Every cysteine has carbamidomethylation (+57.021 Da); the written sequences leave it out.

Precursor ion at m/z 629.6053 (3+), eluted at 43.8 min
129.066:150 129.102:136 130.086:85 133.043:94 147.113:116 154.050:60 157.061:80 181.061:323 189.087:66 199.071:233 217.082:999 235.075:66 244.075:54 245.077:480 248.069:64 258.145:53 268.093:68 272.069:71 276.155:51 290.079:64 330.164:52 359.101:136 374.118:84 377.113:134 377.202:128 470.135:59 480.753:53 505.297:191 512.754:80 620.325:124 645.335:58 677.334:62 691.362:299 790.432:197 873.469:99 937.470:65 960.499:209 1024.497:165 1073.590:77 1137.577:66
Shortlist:
- DEECSELSM(ox)VADKTEK (confident)
Calculated monoisotopic mass: 1885.7921 Da
Matched intensity: 81%
Bonds covered: 13 of 15
Measured neutral mass: 1885.794 Da
Residues the ladder does not order: D1-E2, S5-E6
Explained peaks: {"129.102": "y1-H2O", "130.086": "y1-NH3", "133.043": "C(cam) immonium", "147.113": "y1", "217.082": "a2", "235.075": "int(SM(ox))", "245.077": "b2", "248.069": "int(CS)", "258.145": "y2-H2O", "272.069": "int(EC-H2O)", "276.155": "y2", "290.079": "int(EC)", "330.164": "int(SEL)", "359.101": "int(ECS-H2O)", "374.118": "b3", "377.113": "int(ECS)", "377.202": "y3", "480.753": "y9-CH4SO++", "505.297": "y4", "512.754": "y9++", "620.325": "y5", "645.335": "y12-CH4SO++", "677.334": "y12++", "691.362": "y6", "790.432": "y7", "873.469": "y8-CH4SO", "937.470": "y8", "960.499": "y9-CH4SO", "1024.497": "y9", "1073.590": "y10-CH4SO", "1137.577": "y10"}

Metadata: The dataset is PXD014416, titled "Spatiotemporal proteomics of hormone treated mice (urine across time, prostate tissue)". Taxon: Mus musculus. Sample conditions: material: urine; treatment: untreated (before hormone pellet); time: 0 weeks. Protease used: trypsin. MS/MS on Q Exactive, fragmentation by HCD.